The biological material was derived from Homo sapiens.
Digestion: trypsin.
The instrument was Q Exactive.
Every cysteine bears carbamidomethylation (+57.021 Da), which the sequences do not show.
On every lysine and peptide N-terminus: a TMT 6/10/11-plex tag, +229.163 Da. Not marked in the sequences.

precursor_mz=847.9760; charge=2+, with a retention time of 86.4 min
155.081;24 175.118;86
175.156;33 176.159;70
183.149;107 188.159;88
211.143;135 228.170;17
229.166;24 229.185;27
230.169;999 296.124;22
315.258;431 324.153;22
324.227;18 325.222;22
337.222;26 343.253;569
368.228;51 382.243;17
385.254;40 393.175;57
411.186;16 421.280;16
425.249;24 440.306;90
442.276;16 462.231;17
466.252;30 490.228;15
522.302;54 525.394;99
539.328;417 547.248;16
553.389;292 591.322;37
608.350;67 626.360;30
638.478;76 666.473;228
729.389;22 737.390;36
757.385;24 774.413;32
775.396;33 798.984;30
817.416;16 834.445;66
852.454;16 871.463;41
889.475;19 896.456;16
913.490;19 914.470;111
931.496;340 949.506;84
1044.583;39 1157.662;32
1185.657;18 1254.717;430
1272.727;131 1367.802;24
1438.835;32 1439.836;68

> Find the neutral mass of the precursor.
Neutral mass = 2 × (m/z − 1.00728) = 1693.937 Da.

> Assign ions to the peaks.
175.12  y1
385.25  y3
442.28  y4
539.33  y5
343.25  b1
440.31  b2
553.39  b3
666.47  b4
368.23  y3-NH3
425.25  y4-NH3
522.30  y5-NH3
608.35  y6-H3PO4
737.39  y7-H3PO4
834.45  y8-H3PO4
931.50  y9-H3PO4
466.25  y9-H3PO4^2+
1044.58  y10-H3PO4
1157.66  y11-H3PO4
1254.72  y12-H3PO4
315.26  a1
525.39  a3
638.48  a4
798.98  parent-H3PO4^2+
155.08  internal PG
183.15  internal PL-CO
211.14  internal PL
324.15  internal PPE
324.23  internal PLL
421.28  internal PLLP
230.17  cleaved tag

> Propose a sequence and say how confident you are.
LPLLPPES(ph)PGPLR
P(correct): 99%
Could also be: n/a

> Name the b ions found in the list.
b1, b2, b3 and b4.

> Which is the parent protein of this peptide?
Protein scribble homolog (SCRIB, Q14160), residues 846 to 858.

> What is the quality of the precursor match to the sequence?
The calculated value is m/z 847.9758, and the resulting error is +0.2 ppm.